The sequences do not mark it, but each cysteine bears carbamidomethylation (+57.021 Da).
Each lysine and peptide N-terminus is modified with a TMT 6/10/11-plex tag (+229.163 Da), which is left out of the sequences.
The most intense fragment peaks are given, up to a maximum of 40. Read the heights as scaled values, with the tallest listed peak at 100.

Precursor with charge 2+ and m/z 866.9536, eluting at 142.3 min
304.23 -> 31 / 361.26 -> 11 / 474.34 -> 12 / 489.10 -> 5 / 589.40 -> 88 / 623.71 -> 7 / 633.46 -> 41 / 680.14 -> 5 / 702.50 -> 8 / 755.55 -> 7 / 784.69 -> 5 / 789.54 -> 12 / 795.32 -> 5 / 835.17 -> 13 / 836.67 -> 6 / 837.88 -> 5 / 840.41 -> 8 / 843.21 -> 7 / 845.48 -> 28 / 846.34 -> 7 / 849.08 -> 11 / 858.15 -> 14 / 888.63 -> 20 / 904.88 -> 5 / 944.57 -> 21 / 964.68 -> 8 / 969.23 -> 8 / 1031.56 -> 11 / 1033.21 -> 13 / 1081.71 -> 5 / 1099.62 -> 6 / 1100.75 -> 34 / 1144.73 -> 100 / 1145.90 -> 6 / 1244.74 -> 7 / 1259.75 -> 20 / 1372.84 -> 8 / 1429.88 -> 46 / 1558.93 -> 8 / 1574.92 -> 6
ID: MIN[Deamidated]LSVPDTIDER, probability 0.99
Modified residues: deamidation on N3 | Formula: C71[13C]4H126N17[15N]O26S | Intensity explained: 78% | Bonds covered: 9 of 12 | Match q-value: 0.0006 | Neutral mass: 1731.893 Da
Fragment annotation: 304.23 is y2; 361.26 is b1; 474.34 is b2; 589.40 is b3; 633.46 is y5; 702.50 is b4; 789.54 is b5; 845.48 is y7; 846.34 is y7 isotope; 858.15 is p-H2O++; 888.63 is b6; 944.57 is y8; 1031.56 is y9; 1100.75 is b8; 1144.73 is y10; 1145.90 is y10 isotope; 1259.75 is y11; 1372.84 is y12; 1429.88 is b11; 1558.93 is b12

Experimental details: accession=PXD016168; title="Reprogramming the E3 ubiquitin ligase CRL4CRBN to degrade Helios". Sample: Homo sapiens. The sample: run type: fraction series; strain: Jurkat; material: cells; health: T-cell acute lymphoblastic leukemia cell line; time: 4 hours; tmt channels: vehicle (DMSO) x3, ALV1 1 µM, ALV2 1 µM; fraction: 20. The proteins underwent trypsin digestion. Acquired on Orbitrap Fusion Lumos with CID. Fragment masses are of low resolution, good to about 0.5 m/z.